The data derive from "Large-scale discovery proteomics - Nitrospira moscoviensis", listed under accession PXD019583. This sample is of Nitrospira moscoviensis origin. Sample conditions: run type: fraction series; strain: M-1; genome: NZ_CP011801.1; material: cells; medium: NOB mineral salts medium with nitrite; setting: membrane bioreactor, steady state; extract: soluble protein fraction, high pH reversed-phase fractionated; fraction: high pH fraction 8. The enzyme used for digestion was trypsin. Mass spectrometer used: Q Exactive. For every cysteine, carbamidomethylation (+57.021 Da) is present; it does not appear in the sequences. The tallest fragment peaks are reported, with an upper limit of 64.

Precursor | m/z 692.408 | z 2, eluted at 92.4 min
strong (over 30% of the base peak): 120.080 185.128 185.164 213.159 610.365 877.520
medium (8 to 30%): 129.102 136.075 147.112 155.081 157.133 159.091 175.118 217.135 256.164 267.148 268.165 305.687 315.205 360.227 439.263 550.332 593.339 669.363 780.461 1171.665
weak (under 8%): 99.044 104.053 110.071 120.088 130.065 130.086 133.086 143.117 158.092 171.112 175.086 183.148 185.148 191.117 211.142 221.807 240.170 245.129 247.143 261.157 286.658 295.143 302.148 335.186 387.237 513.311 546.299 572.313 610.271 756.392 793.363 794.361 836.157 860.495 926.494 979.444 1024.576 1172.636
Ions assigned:
175.118: y1 +R
513.311: y4 +PQL
610.365: y5 +P
780.461: y7 +GI
877.520: y8 +P
439.263: y8^2+
1171.665: y10 +FF
213.159: b2 +LV
360.227: b3 +F
158.092: y1-NH3
593.339: y5-NH3
860.495: y8-NH3
185.164: a2
143.117: int(GI-CO)
155.081: int(PG)
171.112: int(GI)
183.148: int(IP-CO)
211.142: int(IP)
245.129: int(FP)
247.143: int(VF)
267.148: int(FF-CO)
268.165: int(PGI)
295.143: int(FF)
302.148: int(FPG)
120.080: imm F
Call: LVFFPGIPPQLR
Estimated confidence: almost certain, 99%
PTMs: none
Monoisotopic mass: 1382.8074 Da
Bond coverage: 7 of 11
Protein match: histidine kinase (NITMOv2_1387, A0A0K2GAB1)
Measured neutral mass: 1382.801 Da
Residues the ladder does not order: L1-V2, G6-I7, P9-L11